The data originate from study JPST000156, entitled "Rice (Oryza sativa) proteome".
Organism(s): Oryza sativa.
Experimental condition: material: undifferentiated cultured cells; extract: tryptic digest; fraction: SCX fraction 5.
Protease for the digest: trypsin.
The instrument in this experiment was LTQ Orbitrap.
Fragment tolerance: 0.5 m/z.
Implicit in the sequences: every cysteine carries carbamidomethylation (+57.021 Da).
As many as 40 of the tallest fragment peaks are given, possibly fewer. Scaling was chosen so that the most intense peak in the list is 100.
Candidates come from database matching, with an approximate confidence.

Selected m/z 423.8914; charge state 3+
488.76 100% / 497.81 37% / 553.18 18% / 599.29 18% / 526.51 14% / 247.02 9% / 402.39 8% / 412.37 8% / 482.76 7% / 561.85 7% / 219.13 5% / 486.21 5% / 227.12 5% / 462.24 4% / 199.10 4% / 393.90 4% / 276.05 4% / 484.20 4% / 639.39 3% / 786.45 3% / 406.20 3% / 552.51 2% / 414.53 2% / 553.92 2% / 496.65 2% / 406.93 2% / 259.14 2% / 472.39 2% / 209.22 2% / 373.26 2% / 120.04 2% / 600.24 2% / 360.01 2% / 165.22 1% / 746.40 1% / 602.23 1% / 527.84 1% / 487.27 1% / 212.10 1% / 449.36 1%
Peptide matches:
#1 FQAHFSEYLK (confidence 0.99)
Mods: none
Precursor error: +26.3 ppm
Observed mass: 1268.652 Da
Marked peaks: 488.76 = y8-18^2; 497.81 = y8^2; 561.85 = y9^2; 462.24 = y7^2; 393.90 = y6^2; 276.05 = b2; 484.20 = b4; 639.39 = y5; 786.45 = y6; 406.20 = y3-17; 552.51 = y4; 259.14 = b2-17